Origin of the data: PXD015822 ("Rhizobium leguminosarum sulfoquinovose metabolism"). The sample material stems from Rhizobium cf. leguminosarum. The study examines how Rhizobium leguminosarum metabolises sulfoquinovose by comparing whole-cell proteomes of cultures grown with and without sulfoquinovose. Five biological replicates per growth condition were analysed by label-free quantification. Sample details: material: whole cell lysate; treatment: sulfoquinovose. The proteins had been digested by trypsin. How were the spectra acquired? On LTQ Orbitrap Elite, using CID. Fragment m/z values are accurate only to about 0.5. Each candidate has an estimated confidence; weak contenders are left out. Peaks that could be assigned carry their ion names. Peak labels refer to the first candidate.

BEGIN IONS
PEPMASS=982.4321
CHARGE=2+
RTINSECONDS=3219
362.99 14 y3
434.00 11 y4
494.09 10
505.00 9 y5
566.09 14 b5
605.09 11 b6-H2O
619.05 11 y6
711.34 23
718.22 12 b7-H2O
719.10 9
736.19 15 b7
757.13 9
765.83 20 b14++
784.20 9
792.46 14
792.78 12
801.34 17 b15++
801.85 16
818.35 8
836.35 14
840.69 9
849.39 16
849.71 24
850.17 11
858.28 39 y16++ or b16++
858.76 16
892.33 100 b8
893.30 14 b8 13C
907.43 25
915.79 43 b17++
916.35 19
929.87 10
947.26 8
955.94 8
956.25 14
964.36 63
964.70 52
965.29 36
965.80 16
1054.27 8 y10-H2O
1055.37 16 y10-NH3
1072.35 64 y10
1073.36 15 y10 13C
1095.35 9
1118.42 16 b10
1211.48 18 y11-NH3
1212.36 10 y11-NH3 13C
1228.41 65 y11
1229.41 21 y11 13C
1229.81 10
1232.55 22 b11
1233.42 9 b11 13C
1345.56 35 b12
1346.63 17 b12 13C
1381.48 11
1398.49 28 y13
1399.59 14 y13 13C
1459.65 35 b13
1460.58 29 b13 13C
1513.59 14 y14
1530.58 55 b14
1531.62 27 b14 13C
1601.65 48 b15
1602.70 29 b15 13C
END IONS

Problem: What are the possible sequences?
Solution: TFSDDGIRPENLNAANDD
Confidence: 99%
Lower-ranked matches: nothing close

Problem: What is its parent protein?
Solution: Helix-turn-helix domain-containing protein (HLI17_07000, A0A7Y2W4V6, Rhizobium laguerreae), residues 80 to 97.

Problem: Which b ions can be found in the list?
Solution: b5, b7, b8, b10, b11, b12, b13, b14, b15 and b17.

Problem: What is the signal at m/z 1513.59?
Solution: m/z 1513.59 is y14: the last 14 residues (DGIRPENLNAANDD), charge 1+.

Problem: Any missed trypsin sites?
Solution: Missed sites: 0.